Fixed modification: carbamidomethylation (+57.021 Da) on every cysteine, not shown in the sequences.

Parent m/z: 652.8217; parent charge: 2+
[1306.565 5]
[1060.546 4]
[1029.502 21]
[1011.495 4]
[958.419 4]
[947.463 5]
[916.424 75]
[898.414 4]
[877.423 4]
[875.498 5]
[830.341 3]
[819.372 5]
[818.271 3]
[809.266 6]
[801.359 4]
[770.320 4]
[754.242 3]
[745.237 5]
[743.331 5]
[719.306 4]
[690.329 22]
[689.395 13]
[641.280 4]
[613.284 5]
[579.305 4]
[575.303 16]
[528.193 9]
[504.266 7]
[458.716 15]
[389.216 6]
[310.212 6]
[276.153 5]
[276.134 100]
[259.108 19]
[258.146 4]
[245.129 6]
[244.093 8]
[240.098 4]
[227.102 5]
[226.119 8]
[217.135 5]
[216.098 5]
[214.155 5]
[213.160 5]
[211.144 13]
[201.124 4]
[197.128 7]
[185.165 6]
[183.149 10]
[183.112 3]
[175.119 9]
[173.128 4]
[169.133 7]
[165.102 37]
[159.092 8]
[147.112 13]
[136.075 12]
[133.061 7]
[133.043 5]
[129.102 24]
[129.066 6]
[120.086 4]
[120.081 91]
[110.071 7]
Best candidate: FQLPEN(deam)ADLEK (very high, 99%)
Formula: C58H89N13O21
Monoisotopic mass: 1303.6296 Da
Share of listed intensity explained: 61%
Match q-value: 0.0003
Order taken from the database: F1-Q2, D8-L9
Marked peaks: [(147.112, "y1"), (276.153, "y2"), (504.266, "y4"), (575.303, "y5"), (690.329, "y6"), (819.372, "y7"), (916.424, "y8"), (458.716, "y8^2+"), (276.134, "b2"), (389.216, "b3"), (129.102, "y1-H2O"), (258.146, "y2-H2O"), (801.359, "y7-H2O"), (898.414, "y8-H2O"), (259.108, "b2-NH3"), (183.149, "internal-LP-CO"), (211.144, "internal-LP"), (227.102, "internal-PE"), (528.193, "internal-PEN(deam)AD"), (641.280, "internal-PEN(deam)ADL"), (120.081, "immonium F")]

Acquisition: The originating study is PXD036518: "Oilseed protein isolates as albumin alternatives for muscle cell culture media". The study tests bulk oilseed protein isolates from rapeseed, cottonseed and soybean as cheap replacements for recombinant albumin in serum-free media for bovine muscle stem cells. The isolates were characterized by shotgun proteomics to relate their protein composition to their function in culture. The sample: organism: Brassica napus; material: rapeseed protein isolate; extract: alkaline extraction, acid precipitation, soluble at pH 7.2, ultrafiltration 3 kDa. Enzyme used for proteolysis: trypsin. Spectra were recorded on Orbitrap Exploris 480 using HCD fragmentation.